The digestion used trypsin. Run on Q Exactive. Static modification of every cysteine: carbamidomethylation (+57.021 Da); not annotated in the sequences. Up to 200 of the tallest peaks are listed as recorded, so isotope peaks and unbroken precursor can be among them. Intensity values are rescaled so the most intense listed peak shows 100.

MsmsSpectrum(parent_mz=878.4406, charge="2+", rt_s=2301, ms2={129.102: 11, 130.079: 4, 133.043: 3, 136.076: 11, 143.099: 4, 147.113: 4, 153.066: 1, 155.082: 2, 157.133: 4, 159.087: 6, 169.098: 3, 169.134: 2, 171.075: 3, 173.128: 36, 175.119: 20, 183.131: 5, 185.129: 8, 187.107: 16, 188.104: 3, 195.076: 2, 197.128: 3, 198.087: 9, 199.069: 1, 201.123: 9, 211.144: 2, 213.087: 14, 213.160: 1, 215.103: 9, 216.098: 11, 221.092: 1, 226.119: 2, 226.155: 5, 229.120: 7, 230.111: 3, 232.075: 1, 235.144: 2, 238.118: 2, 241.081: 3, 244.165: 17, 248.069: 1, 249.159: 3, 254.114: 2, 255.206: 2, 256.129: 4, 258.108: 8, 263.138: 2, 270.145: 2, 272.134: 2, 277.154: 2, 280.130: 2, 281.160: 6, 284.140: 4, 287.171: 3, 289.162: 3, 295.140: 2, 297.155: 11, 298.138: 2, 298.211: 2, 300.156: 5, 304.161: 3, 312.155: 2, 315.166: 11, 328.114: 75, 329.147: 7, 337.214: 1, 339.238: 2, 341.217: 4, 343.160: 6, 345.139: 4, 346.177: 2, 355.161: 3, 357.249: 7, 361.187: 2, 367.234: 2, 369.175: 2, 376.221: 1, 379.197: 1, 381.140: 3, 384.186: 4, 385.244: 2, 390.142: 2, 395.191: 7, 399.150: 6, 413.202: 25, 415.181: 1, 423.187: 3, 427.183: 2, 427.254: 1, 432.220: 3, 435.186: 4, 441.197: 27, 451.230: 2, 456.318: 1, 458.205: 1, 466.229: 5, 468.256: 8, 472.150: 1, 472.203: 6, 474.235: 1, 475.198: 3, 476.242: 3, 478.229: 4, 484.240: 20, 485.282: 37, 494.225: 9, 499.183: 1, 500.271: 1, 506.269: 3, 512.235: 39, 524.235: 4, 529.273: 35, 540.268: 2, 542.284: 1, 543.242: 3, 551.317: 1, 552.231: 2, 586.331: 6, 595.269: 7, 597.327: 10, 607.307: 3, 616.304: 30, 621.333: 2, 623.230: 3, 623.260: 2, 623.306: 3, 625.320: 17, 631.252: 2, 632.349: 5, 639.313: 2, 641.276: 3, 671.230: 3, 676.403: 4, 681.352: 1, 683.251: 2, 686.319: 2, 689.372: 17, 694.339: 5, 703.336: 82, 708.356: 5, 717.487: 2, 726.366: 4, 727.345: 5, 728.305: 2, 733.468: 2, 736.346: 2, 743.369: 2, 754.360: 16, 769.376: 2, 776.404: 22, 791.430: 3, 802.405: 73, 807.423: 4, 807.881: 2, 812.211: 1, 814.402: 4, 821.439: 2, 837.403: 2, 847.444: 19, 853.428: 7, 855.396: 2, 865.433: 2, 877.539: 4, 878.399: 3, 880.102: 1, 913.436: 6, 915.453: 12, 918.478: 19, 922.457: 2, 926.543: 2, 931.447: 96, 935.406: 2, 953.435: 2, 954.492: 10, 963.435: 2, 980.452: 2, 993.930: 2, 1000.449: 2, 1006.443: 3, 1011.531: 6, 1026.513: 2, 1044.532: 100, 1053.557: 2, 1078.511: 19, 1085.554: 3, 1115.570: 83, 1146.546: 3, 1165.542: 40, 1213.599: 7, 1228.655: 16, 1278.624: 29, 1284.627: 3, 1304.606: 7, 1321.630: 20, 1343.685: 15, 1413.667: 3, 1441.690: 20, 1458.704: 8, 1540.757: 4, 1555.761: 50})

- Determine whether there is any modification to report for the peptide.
  None to report.

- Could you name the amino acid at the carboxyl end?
  It is arginine (R).

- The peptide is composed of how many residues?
  17 residues in total.

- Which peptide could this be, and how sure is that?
  1. TVPDDLALEVSSPGAER, confident, 99%

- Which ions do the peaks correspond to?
  155.082 internal-PG, 157.133 internal-LA-CO, 169.098 internal-VS-H2O, 169.134 internal-VP-CO, 173.128 a2, 175.119 y1, 185.129 internal-LA, 187.107 internal-VS, 197.128 internal-VP, 201.123 b2, 213.087 internal-PD, 226.119 internal-PGA, 229.120 internal-DL, 258.108 internal-GAE, 298.211 internal-LAL, 300.156 internal-DLA, 304.161 y2, 312.155 internal-VPD, 328.114 internal-PDD, 329.147 internal-SSPG, 355.161 internal-PGAE, 395.191 b4-H2O, 413.202 b4, 415.181 internal-DDLA, 427.183 internal-VPDD, 427.254 internal-LALE, 432.220 y4, 441.197 internal-PDDL, 466.229 y9++, 512.235 internal-PDDLA, 529.273 y5, 616.304 y6, 623.306 b6-H2O, 625.320 internal-PDDLAL, 694.339 b7-H2O, 703.336 y7, 769.376 y15-H2O++, 802.405 y8, 807.423 b8-H2O, 913.436 y9-H2O, 931.447 y9, 1026.513 y10-H2O, 1044.532 y10, 1115.570 y11, 1228.655 y12, 1343.685 y13, 1441.690 y14-NH3, 1458.704 y14, 1555.761 y15

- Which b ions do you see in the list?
  b2 and b4.

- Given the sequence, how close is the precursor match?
  Calculated m/z: 878.4416; error: -1.1 ppm.

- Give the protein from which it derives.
  Uncharacterized protein (LOC112292617, A0A2K1JD40, Physcomitrium patens), residues 405 to 421.